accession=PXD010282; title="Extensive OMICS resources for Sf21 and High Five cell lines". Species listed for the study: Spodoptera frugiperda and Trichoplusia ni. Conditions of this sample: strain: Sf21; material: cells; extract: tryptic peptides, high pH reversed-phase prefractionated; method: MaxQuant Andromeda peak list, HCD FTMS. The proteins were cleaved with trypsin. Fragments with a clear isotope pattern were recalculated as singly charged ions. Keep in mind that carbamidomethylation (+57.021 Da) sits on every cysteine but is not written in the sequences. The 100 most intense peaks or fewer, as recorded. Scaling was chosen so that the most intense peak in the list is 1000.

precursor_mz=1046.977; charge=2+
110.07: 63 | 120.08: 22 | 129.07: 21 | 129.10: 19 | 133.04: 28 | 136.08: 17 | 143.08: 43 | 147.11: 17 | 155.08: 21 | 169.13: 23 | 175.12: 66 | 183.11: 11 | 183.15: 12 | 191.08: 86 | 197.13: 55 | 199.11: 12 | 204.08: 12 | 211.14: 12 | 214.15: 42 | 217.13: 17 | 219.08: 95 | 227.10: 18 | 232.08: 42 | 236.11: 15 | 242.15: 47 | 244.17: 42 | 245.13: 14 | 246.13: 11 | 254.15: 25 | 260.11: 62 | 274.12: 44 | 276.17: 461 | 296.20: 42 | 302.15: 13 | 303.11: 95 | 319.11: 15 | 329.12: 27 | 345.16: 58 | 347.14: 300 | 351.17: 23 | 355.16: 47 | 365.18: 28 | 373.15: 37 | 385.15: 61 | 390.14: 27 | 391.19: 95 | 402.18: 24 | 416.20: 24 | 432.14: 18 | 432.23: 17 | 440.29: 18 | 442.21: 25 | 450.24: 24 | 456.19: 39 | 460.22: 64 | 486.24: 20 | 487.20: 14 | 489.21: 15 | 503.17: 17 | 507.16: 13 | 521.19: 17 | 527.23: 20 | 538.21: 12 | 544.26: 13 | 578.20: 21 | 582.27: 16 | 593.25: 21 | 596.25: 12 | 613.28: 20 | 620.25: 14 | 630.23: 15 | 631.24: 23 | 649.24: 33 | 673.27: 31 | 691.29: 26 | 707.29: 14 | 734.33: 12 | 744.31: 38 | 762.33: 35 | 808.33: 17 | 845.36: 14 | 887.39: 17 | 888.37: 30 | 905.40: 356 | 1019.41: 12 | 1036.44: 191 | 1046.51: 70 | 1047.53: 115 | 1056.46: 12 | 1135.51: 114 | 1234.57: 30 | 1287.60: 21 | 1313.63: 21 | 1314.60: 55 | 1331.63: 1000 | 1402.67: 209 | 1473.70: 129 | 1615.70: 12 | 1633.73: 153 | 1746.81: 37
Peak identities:
y1: 175.12
y2: 276.17
y3: 391.19
y5: 593.25
y6: 707.29
y8: 905.40
y9: 1036.44
y10: 1135.51
y11: 1234.57
y12: 1331.63
y13: 1402.67
y14: 1473.70
y15: 1633.73
y16: 1746.81
b2: 219.08
b3: 347.14
b4: 460.22
b5: 620.25
b6: 691.29
b7: 762.33
y8-H2O: 887.39
y8-NH3: 888.37
y9-NH3: 1019.41
y12-NH3: 1314.60
b3-H2O: 329.12
b4-H2O: 442.21
b6-H2O: 673.27
b7-H2O: 744.31
a2: 191.08
a7: 734.33
int AA: 143.08
int PV-CO: 169.13
int PV: 197.13
int PT: 199.11
int CA-CO: 204.08
int QI-CO: 214.15
int CA: 232.08
int QI: 242.15
int IC-CO: 246.13
int MQ: 260.11
int IC: 274.12
int PVV: 296.20
int CAA: 303.11
int ICA: 345.16
int QIC: 402.18
int ICAA: 416.20
int NSDD: 432.14
int PTNSDD: 630.23
C(cam) immonium: 133.04
Best match: SMQICAAPVVMPTNSDDTR
How sure: 0.99
Other possibilities: -
Formula: C84H141N25O31S3 | Explained intensity: 78% | Bond coverage: 15 of 18 | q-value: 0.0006 | Observed mass: 2091.939 Da | Order not fixed by the main ion series: S1-M2, P12-T13, S15-D16